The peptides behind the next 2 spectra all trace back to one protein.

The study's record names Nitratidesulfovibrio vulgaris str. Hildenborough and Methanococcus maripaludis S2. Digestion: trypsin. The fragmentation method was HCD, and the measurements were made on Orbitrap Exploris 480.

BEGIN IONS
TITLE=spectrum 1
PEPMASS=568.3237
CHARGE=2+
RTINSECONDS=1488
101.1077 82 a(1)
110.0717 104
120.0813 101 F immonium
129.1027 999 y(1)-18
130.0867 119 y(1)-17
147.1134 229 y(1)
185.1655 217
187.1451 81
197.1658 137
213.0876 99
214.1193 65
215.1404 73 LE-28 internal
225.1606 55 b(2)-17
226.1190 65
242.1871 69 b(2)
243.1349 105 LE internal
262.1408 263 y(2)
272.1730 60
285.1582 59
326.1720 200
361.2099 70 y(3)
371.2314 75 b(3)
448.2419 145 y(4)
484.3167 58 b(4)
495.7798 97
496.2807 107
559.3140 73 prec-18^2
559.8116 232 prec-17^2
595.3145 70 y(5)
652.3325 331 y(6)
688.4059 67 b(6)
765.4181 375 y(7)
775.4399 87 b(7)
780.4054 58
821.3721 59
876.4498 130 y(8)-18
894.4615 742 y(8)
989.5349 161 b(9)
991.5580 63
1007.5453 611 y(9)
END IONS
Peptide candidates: {"KLELGFSVDK": 0.99}

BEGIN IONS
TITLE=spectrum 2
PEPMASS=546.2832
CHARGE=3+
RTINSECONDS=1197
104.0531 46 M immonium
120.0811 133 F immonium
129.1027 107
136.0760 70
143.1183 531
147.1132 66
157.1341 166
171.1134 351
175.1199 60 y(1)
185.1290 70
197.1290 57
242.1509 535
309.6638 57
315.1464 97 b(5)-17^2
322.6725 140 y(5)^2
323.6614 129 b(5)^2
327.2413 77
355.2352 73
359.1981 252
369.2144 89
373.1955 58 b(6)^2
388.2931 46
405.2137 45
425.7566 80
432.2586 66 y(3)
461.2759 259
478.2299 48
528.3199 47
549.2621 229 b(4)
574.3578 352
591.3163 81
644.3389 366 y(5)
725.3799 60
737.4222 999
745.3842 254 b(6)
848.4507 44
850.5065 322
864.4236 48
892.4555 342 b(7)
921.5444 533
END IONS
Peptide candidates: {"MFRNPVFTPDEKR": 0.99}
Probably co-isolated: GIAIYGEKLK, 2+, precursor 546.33. Ions: y(1) 147.1132, b(2) 171.1134, b(3) 242.1509, b(4) 355.2352, y(3) 388.2931, y(5) 574.3578, y(6) 737.4222, y(7) 850.5065, y(8) 921.5444

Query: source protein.
ATP synthase subunit delta (atpH, Q72E01, Nitratidesulfovibrio vulgaris).

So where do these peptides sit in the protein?
MFRNPVFTPDEKR (49-61), KLELGFSVDK (140-149).

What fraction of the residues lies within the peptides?
covered=23; length=183 residues; coverage=13%